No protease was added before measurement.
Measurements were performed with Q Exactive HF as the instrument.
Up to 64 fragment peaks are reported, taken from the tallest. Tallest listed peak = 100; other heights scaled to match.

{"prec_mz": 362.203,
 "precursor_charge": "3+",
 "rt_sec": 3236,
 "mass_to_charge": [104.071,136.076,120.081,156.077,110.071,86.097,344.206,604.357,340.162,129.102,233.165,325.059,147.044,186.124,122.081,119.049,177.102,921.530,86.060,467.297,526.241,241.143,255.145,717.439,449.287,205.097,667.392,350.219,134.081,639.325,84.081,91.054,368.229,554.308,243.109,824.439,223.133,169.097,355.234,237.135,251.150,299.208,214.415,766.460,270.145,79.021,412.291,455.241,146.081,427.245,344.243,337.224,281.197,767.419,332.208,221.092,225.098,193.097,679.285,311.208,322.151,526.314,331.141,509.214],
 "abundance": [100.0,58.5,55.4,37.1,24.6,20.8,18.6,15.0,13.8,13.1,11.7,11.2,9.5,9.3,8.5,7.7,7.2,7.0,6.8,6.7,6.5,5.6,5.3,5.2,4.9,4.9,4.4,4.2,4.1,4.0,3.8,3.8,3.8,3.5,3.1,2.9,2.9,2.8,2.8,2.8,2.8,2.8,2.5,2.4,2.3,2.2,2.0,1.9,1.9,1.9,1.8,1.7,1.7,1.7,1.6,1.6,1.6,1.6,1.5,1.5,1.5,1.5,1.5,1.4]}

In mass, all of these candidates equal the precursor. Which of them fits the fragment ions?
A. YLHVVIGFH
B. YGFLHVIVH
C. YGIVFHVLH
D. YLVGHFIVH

B, namely YGFLHVIVH. In terms of matched b and y ions, the counts are 2 for A, 8 for B, 4 for C and 4 for D.

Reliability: confident, 99%
Interpreted peaks: imm. L/I at 86.10, imm. H at 110.07, imm. F at 120.08, imm. Y at 136.08, y1+ at 156.08, int(GF-CO) at 177.10, a2+ at 193.10, int(GF) at 205.10, b2+ at 221.09, y2-H2O+ at 237.14, int(LH) at 251.15, y2+ at 255.15, a3+ at 340.16, y3-H2O+ at 350.22, y3+ at 368.23, y4-H2O+ at 449.29, int(GFLH) at 455.24, y4+ at 467.30, y5+ at 604.36, y6+ at 717.44, y8+ at 921.53